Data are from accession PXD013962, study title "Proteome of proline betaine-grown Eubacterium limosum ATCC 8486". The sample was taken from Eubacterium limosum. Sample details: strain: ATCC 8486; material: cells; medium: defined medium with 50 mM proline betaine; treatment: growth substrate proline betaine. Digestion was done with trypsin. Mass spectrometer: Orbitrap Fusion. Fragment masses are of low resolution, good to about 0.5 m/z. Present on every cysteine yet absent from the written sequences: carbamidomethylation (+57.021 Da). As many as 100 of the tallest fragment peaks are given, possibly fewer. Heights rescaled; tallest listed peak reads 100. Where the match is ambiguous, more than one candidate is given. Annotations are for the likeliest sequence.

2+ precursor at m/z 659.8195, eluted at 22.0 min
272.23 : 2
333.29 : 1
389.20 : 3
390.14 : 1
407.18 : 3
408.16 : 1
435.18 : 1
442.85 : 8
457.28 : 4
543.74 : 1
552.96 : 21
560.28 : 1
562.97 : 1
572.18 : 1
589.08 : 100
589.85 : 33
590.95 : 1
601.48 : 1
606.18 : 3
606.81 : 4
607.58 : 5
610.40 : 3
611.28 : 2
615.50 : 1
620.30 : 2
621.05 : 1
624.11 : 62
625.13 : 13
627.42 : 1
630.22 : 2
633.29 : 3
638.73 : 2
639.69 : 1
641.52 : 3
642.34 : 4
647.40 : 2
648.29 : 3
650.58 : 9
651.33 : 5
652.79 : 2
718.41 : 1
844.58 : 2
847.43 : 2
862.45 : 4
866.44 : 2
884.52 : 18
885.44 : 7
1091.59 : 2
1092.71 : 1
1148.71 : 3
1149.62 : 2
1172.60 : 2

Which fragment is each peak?
457.28 → y3 +FYK
884.52 → y7
442.85 → y7++
552.96 → y9++ +GY
610.40 → y10++ +D
272.23 → b3 +VDG
862.45 → b8
407.18 → a4
650.58 → precursor-H2O++
885.44 → y7 isotope

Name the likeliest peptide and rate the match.
VDGYPSKDFYK (0.99)